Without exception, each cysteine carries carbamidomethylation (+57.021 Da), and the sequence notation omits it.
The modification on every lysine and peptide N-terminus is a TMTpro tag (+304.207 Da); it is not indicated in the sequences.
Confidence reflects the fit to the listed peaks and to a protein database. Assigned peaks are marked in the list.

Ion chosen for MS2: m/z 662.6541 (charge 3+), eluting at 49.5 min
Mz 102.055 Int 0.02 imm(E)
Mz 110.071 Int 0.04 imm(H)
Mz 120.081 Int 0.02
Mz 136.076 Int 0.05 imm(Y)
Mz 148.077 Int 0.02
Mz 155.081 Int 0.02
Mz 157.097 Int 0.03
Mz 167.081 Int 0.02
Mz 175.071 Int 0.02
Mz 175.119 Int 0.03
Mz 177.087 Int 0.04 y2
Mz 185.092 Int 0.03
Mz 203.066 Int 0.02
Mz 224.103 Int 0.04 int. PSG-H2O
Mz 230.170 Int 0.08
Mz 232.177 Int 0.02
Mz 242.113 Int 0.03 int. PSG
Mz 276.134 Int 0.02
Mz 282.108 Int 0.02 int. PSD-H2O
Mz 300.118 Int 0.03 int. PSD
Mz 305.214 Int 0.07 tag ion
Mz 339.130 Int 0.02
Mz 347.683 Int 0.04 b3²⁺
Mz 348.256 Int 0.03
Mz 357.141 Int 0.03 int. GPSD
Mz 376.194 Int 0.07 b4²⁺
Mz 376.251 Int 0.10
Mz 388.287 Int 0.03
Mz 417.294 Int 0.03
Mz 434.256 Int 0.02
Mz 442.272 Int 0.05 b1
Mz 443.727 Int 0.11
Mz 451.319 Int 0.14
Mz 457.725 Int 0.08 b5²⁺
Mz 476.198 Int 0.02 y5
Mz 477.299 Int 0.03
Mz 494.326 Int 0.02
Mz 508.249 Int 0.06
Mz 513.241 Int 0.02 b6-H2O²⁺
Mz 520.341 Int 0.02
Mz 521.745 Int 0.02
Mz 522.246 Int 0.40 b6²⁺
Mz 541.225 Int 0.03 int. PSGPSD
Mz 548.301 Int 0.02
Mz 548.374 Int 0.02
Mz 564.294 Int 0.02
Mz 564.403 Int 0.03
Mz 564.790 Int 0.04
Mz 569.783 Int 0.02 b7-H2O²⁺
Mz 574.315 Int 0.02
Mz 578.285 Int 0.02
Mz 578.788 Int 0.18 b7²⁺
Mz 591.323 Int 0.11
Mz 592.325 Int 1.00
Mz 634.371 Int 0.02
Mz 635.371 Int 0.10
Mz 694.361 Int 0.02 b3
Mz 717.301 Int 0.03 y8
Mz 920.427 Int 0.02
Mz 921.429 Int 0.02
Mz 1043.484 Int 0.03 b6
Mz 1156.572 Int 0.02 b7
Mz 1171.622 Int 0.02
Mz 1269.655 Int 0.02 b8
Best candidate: HHDGYELLPSGPSDSA (confidence 99%)
Elemental formula: C80[13C]7H129N21[15N]2O30
Error: -2.3 ppm
Bond coverage: 9 of 15

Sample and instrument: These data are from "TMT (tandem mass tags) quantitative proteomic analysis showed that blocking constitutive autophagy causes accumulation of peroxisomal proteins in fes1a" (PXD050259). Organism(s): Arabidopsis thaliana. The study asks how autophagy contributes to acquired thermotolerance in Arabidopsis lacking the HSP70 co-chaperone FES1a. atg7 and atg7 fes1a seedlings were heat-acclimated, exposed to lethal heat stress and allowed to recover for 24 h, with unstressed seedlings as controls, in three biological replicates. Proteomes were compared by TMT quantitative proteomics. Recorded for this sample: material: seedlings; medium: MS solid medium. Proteolysis: trypsin. MS instrument: Q Exactive HF | fragmentation: HCD.